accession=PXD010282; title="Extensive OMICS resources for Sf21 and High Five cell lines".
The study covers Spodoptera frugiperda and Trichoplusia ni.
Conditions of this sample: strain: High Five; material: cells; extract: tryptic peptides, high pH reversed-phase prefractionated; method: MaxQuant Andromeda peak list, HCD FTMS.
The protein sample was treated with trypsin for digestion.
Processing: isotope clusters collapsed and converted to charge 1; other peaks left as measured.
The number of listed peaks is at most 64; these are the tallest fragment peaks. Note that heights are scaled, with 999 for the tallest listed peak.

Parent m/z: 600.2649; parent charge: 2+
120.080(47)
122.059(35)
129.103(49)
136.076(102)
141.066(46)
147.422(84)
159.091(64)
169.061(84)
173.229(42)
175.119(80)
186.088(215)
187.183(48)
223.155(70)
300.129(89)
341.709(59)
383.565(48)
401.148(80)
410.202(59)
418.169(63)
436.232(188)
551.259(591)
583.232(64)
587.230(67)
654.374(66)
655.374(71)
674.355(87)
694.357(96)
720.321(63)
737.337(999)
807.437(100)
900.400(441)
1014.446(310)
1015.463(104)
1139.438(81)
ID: ANNYWDNFR (confident)
Molecular formula: C54H70N16O16
Calculated mass: 1198.5156 Da
Precursor mass error: -0.3 ppm
Explained intensity: 68%
Bond coverage: 6 of 8
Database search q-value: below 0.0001
Measured neutral mass: 1198.515 Da
Order taken from the database: A1-N2, N7-F8
Fragment annotation:
y5+	737.337
y4+	551.259
y6+	900.400
y7+	1014.446
b2+	186.088
y3+	436.232
immonium Y	136.076
b3+	300.129
b2-NH3+	169.061
y1+	175.119
immonium W	159.091
immonium F	120.080